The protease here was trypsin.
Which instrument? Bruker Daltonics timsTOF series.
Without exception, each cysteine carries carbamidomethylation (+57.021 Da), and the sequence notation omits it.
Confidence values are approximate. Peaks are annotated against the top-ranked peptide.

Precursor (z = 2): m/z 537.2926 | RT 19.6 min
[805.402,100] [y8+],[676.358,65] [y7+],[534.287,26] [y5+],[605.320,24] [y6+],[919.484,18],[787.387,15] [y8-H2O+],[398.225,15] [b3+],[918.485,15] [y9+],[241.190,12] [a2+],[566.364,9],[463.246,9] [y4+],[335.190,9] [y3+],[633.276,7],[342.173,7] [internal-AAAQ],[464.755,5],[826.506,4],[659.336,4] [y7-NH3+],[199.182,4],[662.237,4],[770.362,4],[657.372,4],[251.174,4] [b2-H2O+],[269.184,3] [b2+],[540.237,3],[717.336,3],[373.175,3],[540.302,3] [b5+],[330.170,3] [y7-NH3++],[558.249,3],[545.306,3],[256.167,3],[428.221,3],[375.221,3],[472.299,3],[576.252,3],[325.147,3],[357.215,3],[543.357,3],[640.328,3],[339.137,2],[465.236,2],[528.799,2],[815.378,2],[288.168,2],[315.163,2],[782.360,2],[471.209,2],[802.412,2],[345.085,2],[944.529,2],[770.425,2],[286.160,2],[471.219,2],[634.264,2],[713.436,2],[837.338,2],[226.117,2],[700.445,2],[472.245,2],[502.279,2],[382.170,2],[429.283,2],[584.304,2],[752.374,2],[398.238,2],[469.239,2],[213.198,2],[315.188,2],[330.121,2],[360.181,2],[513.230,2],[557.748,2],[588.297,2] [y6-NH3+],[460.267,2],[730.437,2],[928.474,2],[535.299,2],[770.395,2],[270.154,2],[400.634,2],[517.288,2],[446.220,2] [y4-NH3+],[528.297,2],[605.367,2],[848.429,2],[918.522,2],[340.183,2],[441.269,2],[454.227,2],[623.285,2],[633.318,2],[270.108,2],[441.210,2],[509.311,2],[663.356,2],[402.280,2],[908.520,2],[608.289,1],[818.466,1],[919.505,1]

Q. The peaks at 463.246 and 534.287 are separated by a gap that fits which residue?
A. Measured gap 71.041 versus residue mass 71.037: a match to alanine (A).

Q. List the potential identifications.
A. {"(+42.01)-LLEAAAQSTK": "90%"}